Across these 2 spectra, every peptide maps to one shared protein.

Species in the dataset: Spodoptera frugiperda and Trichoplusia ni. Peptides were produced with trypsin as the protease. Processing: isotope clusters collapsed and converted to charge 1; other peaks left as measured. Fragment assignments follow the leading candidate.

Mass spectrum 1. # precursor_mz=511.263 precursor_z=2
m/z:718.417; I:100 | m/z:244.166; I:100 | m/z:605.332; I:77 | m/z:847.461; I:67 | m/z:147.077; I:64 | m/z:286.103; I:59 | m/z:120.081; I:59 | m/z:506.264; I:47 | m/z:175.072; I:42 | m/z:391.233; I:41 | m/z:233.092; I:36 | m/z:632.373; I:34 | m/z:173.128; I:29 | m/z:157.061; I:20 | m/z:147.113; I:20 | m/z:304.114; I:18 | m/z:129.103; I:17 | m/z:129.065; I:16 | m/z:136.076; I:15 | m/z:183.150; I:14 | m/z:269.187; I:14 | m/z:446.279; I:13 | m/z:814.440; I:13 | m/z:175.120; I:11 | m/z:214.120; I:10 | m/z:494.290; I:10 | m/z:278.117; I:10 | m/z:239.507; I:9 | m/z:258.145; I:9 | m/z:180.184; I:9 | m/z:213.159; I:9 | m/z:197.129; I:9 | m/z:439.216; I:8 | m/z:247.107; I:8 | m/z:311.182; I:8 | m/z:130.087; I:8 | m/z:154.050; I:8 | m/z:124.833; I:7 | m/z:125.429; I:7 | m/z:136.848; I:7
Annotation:
- y1, 147.113
- y2, 244.166
- y3, 391.233
- y4, 506.264
- y5, 605.332
- y6, 718.417
- y7, 847.461
- b2, 175.072
- b3, 304.114
- y1-H2O, 129.103
- y1-NH3, 130.087
- b2-H2O, 157.061
- b3-H2O, 286.103
- a2, 147.077
- int(LV), 213.159
- imm(F), 120.081
Likeliest peptide: SSELVDFPK, probability 0.99

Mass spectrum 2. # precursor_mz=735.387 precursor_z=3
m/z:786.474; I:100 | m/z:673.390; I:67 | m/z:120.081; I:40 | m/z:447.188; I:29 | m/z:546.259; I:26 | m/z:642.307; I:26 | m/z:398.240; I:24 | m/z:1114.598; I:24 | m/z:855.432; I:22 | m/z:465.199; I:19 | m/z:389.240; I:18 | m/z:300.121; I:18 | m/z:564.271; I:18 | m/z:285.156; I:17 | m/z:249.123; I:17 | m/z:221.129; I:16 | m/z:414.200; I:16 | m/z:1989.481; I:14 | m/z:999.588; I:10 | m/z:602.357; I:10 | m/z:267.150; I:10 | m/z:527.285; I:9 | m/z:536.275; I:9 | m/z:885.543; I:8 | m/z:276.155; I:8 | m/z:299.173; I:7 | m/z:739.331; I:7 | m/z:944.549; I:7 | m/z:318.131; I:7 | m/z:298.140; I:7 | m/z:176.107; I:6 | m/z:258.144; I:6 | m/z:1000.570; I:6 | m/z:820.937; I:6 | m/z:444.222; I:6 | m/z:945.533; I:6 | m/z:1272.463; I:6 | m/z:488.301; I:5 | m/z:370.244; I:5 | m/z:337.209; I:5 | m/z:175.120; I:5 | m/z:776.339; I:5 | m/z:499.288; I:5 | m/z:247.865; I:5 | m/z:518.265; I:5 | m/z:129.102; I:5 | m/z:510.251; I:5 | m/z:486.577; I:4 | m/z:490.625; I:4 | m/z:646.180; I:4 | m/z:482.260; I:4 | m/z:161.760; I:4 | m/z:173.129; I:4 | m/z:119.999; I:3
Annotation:
- y2, 276.155
- y3, 389.240
- y5, 602.357
- y6, 673.390
- y7, 786.474
- y8, 885.543
- y9, 999.588
- b2, 249.123
- b4, 465.199
- b5, 564.271
- y1-H2O, 129.102
- y2-H2O, 258.144
- b4-H2O, 447.188
- b5-H2O, 546.259
- a2, 221.129
- a5, 536.275
- int(ANV), 285.156
- int(IAN), 299.173
- int(TDT-H2O), 300.121
- int(TDT), 318.131
- int(NVIA), 398.240
- int(PTTN), 414.200
- int(PTTNL), 527.285
- int(PTTNLD), 642.307
- imm(F), 120.081
Likeliest peptide: FTDTVPTTNLDNVIANVIEK, probability 0.99

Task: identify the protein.
Uncharacterized protein LOC113492127 isoform X1 (LOC113492127, A0A7E5VAF0, Trichoplusia ni).